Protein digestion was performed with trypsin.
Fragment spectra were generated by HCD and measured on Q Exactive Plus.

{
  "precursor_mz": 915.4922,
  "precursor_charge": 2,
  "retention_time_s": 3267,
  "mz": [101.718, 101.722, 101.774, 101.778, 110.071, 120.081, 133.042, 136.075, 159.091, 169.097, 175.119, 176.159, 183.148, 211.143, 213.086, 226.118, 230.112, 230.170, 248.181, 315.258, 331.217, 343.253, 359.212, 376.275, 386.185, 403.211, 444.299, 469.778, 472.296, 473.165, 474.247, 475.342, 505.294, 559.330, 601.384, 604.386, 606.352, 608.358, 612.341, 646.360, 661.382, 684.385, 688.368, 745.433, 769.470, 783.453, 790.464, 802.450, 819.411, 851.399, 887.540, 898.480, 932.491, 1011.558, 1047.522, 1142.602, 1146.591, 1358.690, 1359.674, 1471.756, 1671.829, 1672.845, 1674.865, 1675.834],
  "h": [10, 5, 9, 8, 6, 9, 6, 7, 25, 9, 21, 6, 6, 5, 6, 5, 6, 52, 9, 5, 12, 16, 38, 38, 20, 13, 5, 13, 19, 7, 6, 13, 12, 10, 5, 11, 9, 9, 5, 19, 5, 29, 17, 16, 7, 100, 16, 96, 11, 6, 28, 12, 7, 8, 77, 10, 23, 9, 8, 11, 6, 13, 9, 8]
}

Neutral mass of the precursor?
With 1.00728 as the proton mass, (m/z − 1.00728) × 2 = 1828.970 Da.

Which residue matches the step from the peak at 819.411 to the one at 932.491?
The two peaks differ by 113.080; this matches leucine or isoleucine (L/I), residue mass 113.084.

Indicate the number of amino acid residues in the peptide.
14 residues long.

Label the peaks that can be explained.
mz,ion
169.10,int. AP
175.12,y1
183.15,int. PL-CO
211.14,int. PL
230.17,whole tag
331.22,a1
359.21,b1
386.19,y3-NH3
403.21,y3
444.30,a2
472.30,b2
474.25,y4
559.33,b3
684.39,y6
688.37,b4
783.45,y7
819.41,b5
898.48,y8
932.49,b6
1011.56,y9
1047.52,b7
1142.60,y10
1146.59,b8
1358.69,y12
1471.76,y13

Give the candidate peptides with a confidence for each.
1. [TMT6plex]-ELSEMLDVPLAPMR	0.99

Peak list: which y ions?
y1, y3, y4, y6, y7, y8, y9, y10, y12 and y13.

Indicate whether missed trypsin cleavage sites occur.
None present.

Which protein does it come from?
GntR family transcriptional regulator (DQK91_20485, A0A6P1ZBS5), residues 33 to 46.